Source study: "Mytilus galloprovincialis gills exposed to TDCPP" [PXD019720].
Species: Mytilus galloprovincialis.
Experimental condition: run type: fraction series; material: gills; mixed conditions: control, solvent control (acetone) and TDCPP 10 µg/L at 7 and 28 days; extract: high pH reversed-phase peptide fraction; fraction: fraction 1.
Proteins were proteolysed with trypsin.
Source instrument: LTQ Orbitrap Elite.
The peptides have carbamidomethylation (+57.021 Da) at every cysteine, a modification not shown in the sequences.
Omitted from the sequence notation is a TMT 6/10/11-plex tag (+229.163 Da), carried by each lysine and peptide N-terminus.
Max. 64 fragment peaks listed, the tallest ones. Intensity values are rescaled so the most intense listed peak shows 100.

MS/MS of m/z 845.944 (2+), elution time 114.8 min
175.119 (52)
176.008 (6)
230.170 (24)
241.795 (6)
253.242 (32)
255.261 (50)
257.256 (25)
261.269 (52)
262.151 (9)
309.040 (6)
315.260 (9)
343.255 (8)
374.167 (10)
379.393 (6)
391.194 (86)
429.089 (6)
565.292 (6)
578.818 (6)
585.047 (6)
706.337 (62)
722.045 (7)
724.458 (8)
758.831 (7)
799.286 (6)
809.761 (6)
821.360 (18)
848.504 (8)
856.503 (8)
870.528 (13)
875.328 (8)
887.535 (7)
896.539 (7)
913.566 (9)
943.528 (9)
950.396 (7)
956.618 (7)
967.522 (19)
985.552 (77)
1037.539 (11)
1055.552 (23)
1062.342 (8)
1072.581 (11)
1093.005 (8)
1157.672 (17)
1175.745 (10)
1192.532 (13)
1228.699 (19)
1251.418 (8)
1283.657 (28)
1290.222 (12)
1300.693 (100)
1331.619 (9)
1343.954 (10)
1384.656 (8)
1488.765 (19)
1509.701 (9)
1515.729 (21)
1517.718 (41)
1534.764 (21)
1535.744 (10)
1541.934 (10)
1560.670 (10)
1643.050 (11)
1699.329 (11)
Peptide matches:
  IRELEDSLDSER (secure, 99%)
Modifications: only the fixed ones
Calculated mass: 1689.8736 Da
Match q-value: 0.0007
Neutral mass: 1689.873 Da
Residues whose order the peaks leave open: E3-E5, L8-D9, S10-E11
Marked peaks: 1300.693 b9+; 391.194 y3+; 985.552 b6+; 706.337 y6+; 175.119 y1+; 1283.657 b9-NH3+; 230.170 whole tag; 1055.552 b7-NH3+; 821.360 y7+; 870.528 b5+; 1192.532 y10+; 1072.581 b7+; 374.167 y3-NH3+; 1331.619 y11-NH3+; 315.260 a1+; 343.255 b1+; 724.458 b4-NH3+